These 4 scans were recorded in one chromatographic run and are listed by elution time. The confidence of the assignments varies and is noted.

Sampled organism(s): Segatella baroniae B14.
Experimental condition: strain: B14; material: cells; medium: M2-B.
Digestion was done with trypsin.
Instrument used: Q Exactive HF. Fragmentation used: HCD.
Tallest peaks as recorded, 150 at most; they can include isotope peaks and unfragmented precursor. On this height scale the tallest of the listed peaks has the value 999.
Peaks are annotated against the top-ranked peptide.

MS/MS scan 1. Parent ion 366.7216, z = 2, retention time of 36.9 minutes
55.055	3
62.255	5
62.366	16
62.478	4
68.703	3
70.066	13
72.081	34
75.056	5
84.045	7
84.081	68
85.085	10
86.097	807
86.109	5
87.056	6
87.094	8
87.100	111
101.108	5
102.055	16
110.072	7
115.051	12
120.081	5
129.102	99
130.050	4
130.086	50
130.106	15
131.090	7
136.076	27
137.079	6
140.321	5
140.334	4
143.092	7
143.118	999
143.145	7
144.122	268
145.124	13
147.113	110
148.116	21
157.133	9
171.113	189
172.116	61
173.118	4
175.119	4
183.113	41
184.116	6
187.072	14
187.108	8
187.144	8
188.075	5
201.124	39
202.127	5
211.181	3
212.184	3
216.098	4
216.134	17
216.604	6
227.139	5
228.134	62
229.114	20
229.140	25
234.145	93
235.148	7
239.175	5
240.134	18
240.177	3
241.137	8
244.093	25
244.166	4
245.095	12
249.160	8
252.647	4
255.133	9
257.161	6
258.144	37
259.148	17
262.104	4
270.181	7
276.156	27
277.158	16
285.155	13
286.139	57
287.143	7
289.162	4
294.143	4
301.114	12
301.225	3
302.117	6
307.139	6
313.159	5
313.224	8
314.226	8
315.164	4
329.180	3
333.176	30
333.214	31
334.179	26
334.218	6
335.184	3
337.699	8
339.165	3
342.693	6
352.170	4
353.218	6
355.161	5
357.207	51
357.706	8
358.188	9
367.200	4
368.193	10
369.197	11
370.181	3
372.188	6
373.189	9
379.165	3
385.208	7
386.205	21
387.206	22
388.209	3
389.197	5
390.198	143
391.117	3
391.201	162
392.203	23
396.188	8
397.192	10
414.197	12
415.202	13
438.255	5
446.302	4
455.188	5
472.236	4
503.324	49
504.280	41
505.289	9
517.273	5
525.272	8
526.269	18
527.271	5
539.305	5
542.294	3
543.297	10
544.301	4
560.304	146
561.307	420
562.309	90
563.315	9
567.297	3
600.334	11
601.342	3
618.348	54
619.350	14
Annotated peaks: [(72.081, "Imm-V"), (84.081, "Imm-K-NH3"), (85.085, "Imm-K-NH3 13C"), (86.097, "Imm-L/I"), (101.108, "Imm-K"), (129.102, "y(1)-H2O"), (130.086, "y(1)-NH3"), (130.106, "y(1)-H2O 13C"), (131.090, "y(1)-NH3 13C"), (147.113, "y(1)"), (148.116, "y(1) 13C"), (201.124, "a(2)"), (202.127, "a(2) 13C"), (216.134, "y(2)-H2O"), (229.114, "b(2)"), (234.145, "y(2)"), (235.148, "y(2) 13C"), (258.144, "a(3)"), (270.181, "internal-GLV"), (286.139, "b(3)"), (287.143, "b(3) 13C"), (333.214, "y(3)"), (334.218, "y(3) 13C"), (357.207, "parent-H2O^2"), (357.706, "parent-H2O^2 13C"), (385.208, "internal-DGLV"), (446.302, "y(4)"), (503.324, "y(5)"), (600.334, "y(6)-H2O"), (601.342, "y(6)-H2O 13C"), (618.348, "y(6)"), (619.350, "y(6) 13C")]
Top candidate: LDGLVSK as its M+1 isotope [very likely, 95%]
Intensity explained: 33%

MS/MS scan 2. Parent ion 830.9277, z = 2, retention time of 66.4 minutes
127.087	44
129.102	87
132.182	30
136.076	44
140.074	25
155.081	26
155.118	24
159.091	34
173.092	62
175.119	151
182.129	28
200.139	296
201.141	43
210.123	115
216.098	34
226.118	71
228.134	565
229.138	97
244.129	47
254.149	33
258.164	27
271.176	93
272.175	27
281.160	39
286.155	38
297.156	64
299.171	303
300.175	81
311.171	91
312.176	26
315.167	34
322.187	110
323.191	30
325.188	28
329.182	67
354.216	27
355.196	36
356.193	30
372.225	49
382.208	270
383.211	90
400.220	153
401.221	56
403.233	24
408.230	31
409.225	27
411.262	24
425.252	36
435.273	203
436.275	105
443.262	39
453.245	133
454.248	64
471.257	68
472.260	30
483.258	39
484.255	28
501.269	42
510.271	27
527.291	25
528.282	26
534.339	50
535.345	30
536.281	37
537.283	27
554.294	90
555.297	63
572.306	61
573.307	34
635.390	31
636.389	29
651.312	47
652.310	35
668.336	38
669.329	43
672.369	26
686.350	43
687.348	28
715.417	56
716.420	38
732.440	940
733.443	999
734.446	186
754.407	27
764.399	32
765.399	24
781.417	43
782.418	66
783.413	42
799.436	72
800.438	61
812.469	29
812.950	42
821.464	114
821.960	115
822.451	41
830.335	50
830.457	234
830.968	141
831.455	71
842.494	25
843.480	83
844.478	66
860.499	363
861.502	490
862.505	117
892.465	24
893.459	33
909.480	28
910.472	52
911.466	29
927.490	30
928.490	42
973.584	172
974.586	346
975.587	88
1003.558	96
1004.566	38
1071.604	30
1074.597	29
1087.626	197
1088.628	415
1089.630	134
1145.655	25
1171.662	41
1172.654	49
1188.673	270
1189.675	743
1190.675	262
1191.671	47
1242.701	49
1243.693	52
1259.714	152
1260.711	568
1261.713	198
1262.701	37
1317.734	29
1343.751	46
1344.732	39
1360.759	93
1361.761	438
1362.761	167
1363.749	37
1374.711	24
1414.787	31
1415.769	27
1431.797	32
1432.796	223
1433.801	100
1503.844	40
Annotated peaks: [(129.102, "y(1)-H2O"), (136.076, "Imm-Y"), (159.091, "Imm-W"), (258.164, "a(2)"), (286.155, "b(2)"), (315.167, "y(3)-NH3"), (403.233, "y(4)"), (1003.558, "y(9)"), (1004.566, "y(9) 13C"), (1074.597, "y(10)"), (1374.711, "y(13)")]
Top candidate: VWNADAPIYNLAGQK as its M+1 isotope [long shot, 25%]

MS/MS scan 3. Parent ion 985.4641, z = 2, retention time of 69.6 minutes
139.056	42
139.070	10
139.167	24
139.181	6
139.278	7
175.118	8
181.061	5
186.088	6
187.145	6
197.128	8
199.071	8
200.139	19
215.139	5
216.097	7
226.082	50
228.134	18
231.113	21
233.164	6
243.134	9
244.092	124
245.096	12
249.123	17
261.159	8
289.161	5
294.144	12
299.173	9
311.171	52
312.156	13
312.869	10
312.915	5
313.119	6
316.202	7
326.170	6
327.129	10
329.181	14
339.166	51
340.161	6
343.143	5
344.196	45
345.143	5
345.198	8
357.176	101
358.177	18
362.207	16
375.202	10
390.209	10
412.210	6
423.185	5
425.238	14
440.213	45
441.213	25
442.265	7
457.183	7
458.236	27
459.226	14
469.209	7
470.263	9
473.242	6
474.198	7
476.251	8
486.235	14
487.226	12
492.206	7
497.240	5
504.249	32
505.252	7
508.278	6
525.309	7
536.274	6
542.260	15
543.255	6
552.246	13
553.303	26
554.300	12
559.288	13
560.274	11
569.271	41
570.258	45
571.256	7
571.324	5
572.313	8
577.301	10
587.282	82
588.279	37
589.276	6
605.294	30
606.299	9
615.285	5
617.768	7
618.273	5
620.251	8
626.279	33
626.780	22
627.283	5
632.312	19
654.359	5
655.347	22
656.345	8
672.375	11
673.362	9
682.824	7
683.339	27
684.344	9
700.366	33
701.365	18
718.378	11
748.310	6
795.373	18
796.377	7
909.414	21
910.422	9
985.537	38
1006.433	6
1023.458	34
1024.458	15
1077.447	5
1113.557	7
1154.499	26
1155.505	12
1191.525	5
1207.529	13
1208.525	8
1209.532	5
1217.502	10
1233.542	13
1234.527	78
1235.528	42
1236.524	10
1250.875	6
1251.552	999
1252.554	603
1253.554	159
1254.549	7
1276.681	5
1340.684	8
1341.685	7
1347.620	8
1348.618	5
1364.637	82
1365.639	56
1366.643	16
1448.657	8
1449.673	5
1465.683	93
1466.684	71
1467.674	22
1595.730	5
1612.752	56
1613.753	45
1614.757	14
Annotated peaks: [(175.118, "y(1)"), (187.145, "internal-TI-CO"), (197.128, "internal-TI-H2O"), (200.139, "internal-NI-CO"), (215.139, "internal-TI"), (216.097, "a(2)"), (226.082, "b(2)-H2O"), (228.134, "internal-NI"), (231.113, "internal-FT-H2O"), (233.164, "internal-IF-CO"), (244.092, "b(2)"), (245.096, "b(2) 13C"), (249.123, "internal-FT"), (261.159, "internal-IF"), (289.161, "y(2)"), (329.181, "a(3)"), (339.166, "b(3)-H2O"), (343.143, "internal-PMN"), (344.196, "internal-IFT-H2O"), (345.198, "internal-IFT-H2O 13C"), (357.176, "b(3)"), (358.177, "b(3) 13C"), (362.207, "internal-IFT"), (375.202, "internal-NIF"), (390.209, "y(3)"), (457.183, "internal-PMNN"), (476.251, "a(4)"), (486.235, "b(4)-H2O"), (504.249, "b(4)"), (505.252, "b(4) 13C"), (577.301, "a(5)"), (587.282, "b(5)-H2O"), (588.279, "b(5)-H2O 13C"), (605.294, "b(5)"), (606.299, "b(5) 13C"), (615.285, "y(5)-NH3"), (617.768, "y(10)-NH3^2"), (618.273, "y(10)-NH3^2 13C"), (620.251, "internal-PMNNY"), (626.279, "y(10)^2"), (626.780, "y(10)^2 13C"), (627.283, "y(10)^2 13C2"), (632.312, "y(5)"), (682.824, "y(11)^2"), (700.366, "b(6)-H2O"), (701.365, "b(6)-H2O 13C"), (718.378, "b(6)"), (748.310, "internal-PMNNYQ"), (795.373, "y(6)"), (796.377, "y(6) 13C"), (909.414, "y(7)"), (910.422, "y(7) 13C"), (1006.433, "y(8)-NH3"), (1023.458, "y(8)"), (1024.458, "y(8) 13C"), (1154.499, "y(9)"), (1155.505, "y(9) 13C"), (1233.542, "y(10)-H2O"), (1234.527, "y(10)-NH3"), (1235.528, "y(10)-NH3 13C"), (1236.524, "y(10)-NH3 13C2"), (1251.552, "y(10)"), (1252.554, "y(10) 13C"), (1253.554, "y(10) 13C2"), (1254.549, "y(10) 13C3"), (1347.620, "y(11)-NH3"), (1348.618, "y(11)-NH3 13C"), (1364.637, "y(11)"), (1365.639, "y(11) 13C"), (1366.643, "y(11) 13C2"), (1448.657, "b(12)-NH3"), (1449.673, "b(12)-NH3 13C"), (1465.683, "b(12)"), (1466.684, "b(12) 13C"), (1595.730, "y(13)-NH3"), (1612.752, "y(13)"), (1613.753, "y(13) 13C"), (1614.757, "y(13) 13C2")]
Top candidate: ENIFTIPMNNYQNTNR as its M+1 isotope [near certain, 99%]
Intensity explained: 80% | From protein: Putative membrane protein (PBR_1408, D8DVX1) | Protein positions: 294-309 | Protein's organism: Segatella baroniae

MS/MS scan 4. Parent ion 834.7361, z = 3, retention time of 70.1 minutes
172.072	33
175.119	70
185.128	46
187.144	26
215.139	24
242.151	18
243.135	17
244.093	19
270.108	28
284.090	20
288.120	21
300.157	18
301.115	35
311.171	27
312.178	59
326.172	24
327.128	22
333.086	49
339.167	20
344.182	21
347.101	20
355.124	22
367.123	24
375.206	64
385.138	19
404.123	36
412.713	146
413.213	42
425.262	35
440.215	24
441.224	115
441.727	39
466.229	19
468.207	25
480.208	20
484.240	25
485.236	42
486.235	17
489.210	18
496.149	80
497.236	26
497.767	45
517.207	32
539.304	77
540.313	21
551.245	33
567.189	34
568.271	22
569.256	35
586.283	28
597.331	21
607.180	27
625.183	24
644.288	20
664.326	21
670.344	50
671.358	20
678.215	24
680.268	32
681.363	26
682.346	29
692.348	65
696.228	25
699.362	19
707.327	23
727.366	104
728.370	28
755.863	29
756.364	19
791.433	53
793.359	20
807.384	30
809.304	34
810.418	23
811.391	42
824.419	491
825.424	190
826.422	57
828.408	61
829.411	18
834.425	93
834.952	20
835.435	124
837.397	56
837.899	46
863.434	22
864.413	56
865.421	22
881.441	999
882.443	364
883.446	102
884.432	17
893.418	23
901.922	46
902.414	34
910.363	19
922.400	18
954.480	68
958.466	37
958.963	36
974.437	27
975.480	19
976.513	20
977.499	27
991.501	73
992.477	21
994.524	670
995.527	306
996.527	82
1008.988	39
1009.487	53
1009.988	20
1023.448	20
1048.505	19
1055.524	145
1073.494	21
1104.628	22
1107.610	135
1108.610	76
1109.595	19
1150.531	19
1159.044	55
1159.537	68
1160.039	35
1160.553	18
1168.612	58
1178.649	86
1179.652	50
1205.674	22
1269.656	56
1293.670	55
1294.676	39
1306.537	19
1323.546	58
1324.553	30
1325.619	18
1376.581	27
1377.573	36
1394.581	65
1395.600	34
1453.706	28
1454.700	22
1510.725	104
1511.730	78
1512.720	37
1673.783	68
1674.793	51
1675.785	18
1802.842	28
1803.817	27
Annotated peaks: [(172.072, "internal-GN"), (175.119, "y(1)"), (185.128, "b(2)"), (187.144, "internal-TL-CO"), (215.139, "internal-TL"), (242.151, "b(3)"), (243.135, "internal-LE"), (244.093, "internal-NE"), (300.157, "internal-DAI"), (301.115, "internal-GNE"), (312.178, "y(2)"), (326.172, "internal-ETL-H2O"), (333.086, "internal-GC[Carbamidomethyl]D"), (339.167, "b(4)-NH3"), (344.182, "internal-ETL"), (347.101, "internal-C[Carbamidomethyl]DA"), (404.123, "internal-GC[Carbamidomethyl]DA"), (412.713, "y(7)^2"), (413.213, "y(7)^2 13C"), (425.262, "y(3)"), (441.224, "y(8)^2"), (441.727, "y(8)^2 13C"), (468.207, "b(5)-NH3"), (485.236, "b(5)"), (486.235, "b(5) 13C"), (496.149, "internal-YGC[Carbamidomethyl]D"), (497.767, "y(9)^2"), (539.304, "y(4)"), (540.313, "y(4) 13C"), (568.271, "b(6)-H2O"), (569.256, "b(6)-NH3"), (586.283, "b(6)"), (670.344, "y(5)"), (681.363, "b(7)-H2O"), (682.346, "b(7)-NH3"), (699.362, "b(7)"), (727.366, "y(6)"), (728.370, "y(6) 13C"), (755.863, "y(14)^2"), (756.364, "y(14)^2 13C"), (807.384, "y(7)-NH3"), (811.391, "b(8)-NH3"), (824.419, "y(7)"), (825.424, "y(7) 13C"), (826.422, "y(7) 13C2"), (828.408, "b(8)"), (829.411, "b(8) 13C"), (837.397, "y(15)^2"), (837.899, "y(15)^2 13C"), (864.413, "y(8)-NH3"), (865.421, "y(8)-NH3 13C"), (881.441, "y(8)"), (882.443, "y(8) 13C"), (883.446, "y(8) 13C2"), (901.922, "y(16)^2"), (958.466, "y(17)^2"), (958.963, "y(17)^2 13C"), (974.437, "b(9)-NH3"), (977.499, "y(9)-NH3"), (994.524, "y(9)"), (995.527, "y(9) 13C"), (996.527, "y(9) 13C2"), (1008.988, "y(18)^2"), (1009.487, "y(18)^2 13C"), (1009.988, "y(18)^2 13C2"), (1048.505, "b(10)"), (1073.494, "y(19)^2"), (1107.610, "y(10)"), (1108.610, "y(10) 13C"), (1150.531, "y(21)-NH3^2"), (1159.044, "y(21)^2"), (1159.537, "y(21)^2 13C"), (1160.039, "y(21)^2 13C2"), (1178.649, "y(11)"), (1179.652, "y(11) 13C"), (1293.670, "y(12)"), (1294.676, "y(12) 13C"), (1306.537, "b(12)-NH3"), (1323.546, "b(12)"), (1324.553, "b(12) 13C"), (1376.581, "b(13)-H2O"), (1377.573, "b(13)-NH3"), (1394.581, "b(13)"), (1453.706, "y(13)"), (1454.700, "y(13) 13C"), (1510.725, "y(14)"), (1511.730, "y(14) 13C"), (1673.783, "y(15)"), (1674.793, "y(15) 13C"), (1675.785, "y(15) 13C2"), (1802.842, "y(16)")]
Top candidate: AIGNETLEYGC[Carbamidomethyl]DAILGPGMNLHR as its M+1 isotope [near certain, 99%]
Intensity explained: 78% | From protein: Exo-1,4-beta glucosidase (PBR_0352, D8DY03) | Protein positions: 134-156 | Protein's organism: Segatella baroniae